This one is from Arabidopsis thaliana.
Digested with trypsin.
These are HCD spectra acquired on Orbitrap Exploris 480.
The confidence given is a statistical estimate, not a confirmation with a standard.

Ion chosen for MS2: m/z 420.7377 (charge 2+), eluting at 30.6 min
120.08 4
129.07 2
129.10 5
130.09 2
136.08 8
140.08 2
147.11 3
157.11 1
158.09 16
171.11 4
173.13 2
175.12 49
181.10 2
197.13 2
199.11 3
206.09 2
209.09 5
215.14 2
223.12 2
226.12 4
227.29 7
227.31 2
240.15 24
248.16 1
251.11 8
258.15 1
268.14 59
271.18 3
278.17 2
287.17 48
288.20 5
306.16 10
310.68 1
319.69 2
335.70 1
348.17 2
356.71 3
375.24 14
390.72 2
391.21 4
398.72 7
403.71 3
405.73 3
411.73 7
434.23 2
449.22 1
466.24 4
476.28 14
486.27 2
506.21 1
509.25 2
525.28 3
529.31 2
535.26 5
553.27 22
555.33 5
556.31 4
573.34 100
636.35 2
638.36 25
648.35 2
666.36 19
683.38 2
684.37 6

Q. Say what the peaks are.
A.
175.12: y1 +R
288.20: y2 +I
375.24: y3 +S
476.28: y4 +T
573.34: y5 +P
287.17: y5++
268.14: b2 +[Gln->pyro-Glu]-QR
466.24: b4 +PT
553.27: b5 +S
666.36: b6 +I
157.11: y1-H2O
158.09: y1-NH3
271.18: y2-NH3
555.33: y5-H2O
556.31: y5-NH3
278.17: y5-H2O++
356.71: y6-NH3++
251.11: b2-NH3
348.17: b3-NH3
449.22: b4-NH3
535.26: b5-H2O
648.35: b6-H2O
240.15: a2
525.28: a5
638.36: a6
411.73: p-H2O++
171.11: internal PT-CO
181.10: internal PT-H2O
199.11: internal PT

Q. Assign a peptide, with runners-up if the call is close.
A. [Gln->pyro-Glu]-QRPTSIR
Match probability: 0.99
Alternatives: nothing close

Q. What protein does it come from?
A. 25S rRNA (cytosine-C(5))-methyltransferase NOP2A (NOP2A, Q9FG73), residues 282 to 288; the same sequence is also encoded elsewhere (other genes: 2).

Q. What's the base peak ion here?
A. Assignment for m/z 573.34: y5, i.e. the last 5 residues (PTSIR), charge 1+.

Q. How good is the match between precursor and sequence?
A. The mass error is -0.6 ppm, as the calculated m/z is 420.7380.

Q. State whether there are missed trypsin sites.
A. No missed sites.